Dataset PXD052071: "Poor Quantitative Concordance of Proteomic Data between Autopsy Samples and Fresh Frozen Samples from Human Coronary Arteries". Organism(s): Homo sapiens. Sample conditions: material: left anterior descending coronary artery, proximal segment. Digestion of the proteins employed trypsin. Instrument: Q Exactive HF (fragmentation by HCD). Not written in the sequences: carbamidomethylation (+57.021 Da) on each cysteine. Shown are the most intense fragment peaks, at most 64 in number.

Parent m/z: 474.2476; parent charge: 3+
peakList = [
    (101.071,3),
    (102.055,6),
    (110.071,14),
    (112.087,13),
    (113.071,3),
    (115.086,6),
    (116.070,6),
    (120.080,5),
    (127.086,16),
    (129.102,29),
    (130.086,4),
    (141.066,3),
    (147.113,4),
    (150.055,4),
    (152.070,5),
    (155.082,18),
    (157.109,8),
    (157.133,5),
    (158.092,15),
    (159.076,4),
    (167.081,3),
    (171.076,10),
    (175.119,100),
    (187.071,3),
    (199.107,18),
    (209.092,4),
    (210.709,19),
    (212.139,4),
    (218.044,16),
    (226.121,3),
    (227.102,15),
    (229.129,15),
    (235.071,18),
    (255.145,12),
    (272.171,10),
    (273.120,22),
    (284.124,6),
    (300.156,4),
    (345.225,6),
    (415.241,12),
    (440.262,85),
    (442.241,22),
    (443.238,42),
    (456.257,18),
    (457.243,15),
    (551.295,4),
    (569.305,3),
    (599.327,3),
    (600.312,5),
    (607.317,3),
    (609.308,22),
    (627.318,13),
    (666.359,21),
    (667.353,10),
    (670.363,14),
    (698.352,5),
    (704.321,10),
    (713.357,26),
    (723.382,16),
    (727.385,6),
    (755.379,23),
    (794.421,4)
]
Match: RASGAPSAGPEPAPR
Conf.: 0.99
Alternatives: -
Calculated mass: 1419.7219 Da
Mass error: -0.6 ppm
Bonds covered: 9 of 14
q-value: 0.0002
Protein match: Perilipin-1 (PLIN1, O60240)
Organism: Homo sapiens
Neutral mass: 1419.721 Da
Residues whose order the peaks leave open: R1-S3, G4-A5, P6-S7, P12-A13
Peak labels: y1 = 175.119, y4 = 440.262, b5 = 443.238, b9 = 755.379, b7-H2O = 609.308, y6 = 666.359, internal GP = 155.082, internal PE-CO = 199.107, internal GP-CO = 127.086, y7 = 723.382, internal PE = 227.102, b3++ = 158.092, a8 = 670.363, b7 = 627.318, imm(R-NH3) = 112.087, y2-NH3 = 255.145, a5 = 415.241, y2 = 272.171, y1-H2O = 157.109, a9 = 727.385, imm(E) = 102.055, internal GPE = 284.124, b8 = 698.352, y5-H2O = 551.295, y8 = 794.421, internal PE-H2O = 209.092, internal AS = 159.076, y5 = 569.305, a7 = 599.327, internal AS-H2O = 141.066